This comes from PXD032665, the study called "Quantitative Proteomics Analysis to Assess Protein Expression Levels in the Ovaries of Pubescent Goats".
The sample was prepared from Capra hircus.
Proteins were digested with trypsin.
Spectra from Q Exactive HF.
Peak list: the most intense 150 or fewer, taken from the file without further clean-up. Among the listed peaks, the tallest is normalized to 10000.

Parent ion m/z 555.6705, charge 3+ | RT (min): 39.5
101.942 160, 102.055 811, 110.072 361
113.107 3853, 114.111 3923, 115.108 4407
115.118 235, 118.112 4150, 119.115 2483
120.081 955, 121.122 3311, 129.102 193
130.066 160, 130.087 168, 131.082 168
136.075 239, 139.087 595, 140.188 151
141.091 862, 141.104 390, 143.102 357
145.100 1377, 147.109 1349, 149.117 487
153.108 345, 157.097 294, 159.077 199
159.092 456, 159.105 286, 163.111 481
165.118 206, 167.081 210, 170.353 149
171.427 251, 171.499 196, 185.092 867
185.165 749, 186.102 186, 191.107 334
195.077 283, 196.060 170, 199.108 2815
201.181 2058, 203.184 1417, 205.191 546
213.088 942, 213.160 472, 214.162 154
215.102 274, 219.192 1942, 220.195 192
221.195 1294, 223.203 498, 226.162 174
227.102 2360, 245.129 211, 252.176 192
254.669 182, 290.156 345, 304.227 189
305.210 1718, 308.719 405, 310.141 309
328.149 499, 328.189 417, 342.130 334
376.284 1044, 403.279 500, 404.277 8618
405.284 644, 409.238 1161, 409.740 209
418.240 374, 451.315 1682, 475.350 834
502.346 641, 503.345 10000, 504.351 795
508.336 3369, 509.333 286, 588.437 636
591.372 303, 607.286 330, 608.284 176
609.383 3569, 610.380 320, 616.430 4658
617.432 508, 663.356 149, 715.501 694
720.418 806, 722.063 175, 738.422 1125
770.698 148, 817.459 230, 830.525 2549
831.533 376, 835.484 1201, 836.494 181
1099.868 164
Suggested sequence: (itraq8)-VVIVDPETGK(itraq8) [very strong]
PTMs: an iTRAQ 8-plex tag on the N-terminus and an iTRAQ 8-plex tag on K10
Elemental formula: C61[13C]14H129N17[15N]2O22
Calculated mass: 1663.9970 Da
Error: -4.4 ppm
Measured neutral mass: 1663.990 Da
Residues the ladder does not order: none
Peak identities: E immonium (102.06) | tag reporter (113.11) | tag reporter (114.11) | tag reporter (115.11) | tag reporter (115.12) | tag reporter (118.11) | tag reporter (119.12) | tag reporter (121.12) | TG-CO internal (131.08) | TG internal (159.08) | VI-CO internal (185.17) | PE-CO internal (199.11) | VI internal (213.16) | VI internal isotope (214.16) | VD internal (215.10) | y1++ (226.16) | PE internal (227.10) | y2++ (254.67) | whole tag (305.21) | PET internal (328.15) | a1 (376.28) | b1 (404.28) | b1 isotope (405.28) | y5-H2O++ (409.24) | y5-H2O++ isotope (409.74) | y5++ (418.24) | y1 (451.32) | a2 (475.35) | b2 (503.35) | b2 isotope (504.35) | y2 (508.34) | a3 (588.44) | y3-H2O (591.37) | y3 (609.38) | b3 (616.43) | b3 isotope (617.43) | b4 (715.50) | y4-H2O (720.42) | y4 (738.42) | y5-H2O (817.46) | b5 (830.53) | b5 isotope (831.53) | y5 (835.48) | y5 isotope (836.49)